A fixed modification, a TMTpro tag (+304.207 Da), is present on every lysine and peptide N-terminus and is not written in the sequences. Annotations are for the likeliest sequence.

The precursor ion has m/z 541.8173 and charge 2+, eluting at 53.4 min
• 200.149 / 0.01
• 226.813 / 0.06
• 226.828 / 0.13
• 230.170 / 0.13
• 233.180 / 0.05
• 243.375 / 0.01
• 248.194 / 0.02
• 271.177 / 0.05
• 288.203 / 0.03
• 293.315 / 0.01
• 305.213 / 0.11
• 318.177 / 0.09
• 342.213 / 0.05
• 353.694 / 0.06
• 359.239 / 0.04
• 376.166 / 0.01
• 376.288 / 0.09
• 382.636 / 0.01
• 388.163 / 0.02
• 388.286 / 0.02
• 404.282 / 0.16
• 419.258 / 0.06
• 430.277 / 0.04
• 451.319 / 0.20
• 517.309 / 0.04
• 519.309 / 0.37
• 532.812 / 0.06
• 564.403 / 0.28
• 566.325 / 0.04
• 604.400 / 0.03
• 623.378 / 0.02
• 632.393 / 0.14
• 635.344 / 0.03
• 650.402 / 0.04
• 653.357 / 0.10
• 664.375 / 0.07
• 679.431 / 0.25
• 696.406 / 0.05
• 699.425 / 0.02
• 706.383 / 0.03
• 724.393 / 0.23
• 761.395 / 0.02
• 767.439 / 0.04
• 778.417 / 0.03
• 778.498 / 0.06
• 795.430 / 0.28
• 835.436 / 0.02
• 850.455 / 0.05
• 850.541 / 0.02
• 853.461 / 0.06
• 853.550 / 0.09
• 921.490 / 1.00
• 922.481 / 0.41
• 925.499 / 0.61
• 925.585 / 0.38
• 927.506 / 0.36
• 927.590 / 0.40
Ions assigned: 271.177 is y2-NH3, 288.203 is y2, 305.213 is cleaved tag, 342.213 is y3-NH3, 359.239 is y3, 419.258 is b1, 430.277 is y4, 517.309 is y5, 532.812 is prec-H2O^2+, 566.325 is b2, 635.344 is b3-H2O, 653.357 is b3, 664.375 is y6, 706.383 is b4-H2O, 724.393 is b4, 767.439 is a5, 795.430 is b5
Peptide: NFSAALR
Match confidence: secure, 99%
Matched intensity: 18% | Bond coverage: 5 of 6 | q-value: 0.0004 | Taxon: Bdellovibrio bacteriovorus | Precursor neutral mass: 1081.620 Da | Order not shown by the fragments: L6-R7

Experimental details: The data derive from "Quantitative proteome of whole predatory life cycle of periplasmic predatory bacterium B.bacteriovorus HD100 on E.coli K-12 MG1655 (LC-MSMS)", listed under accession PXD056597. This sample is of Bdellovibrio bacteriovorus HD100 origin. The sample: strain: HD100 and K-12 MG1655; material: cell pellet; genotype: wild type; medium: Ca/HEPES buffer. Proteins were digested with trypsin. MS used: Orbitrap Fusion Lumos.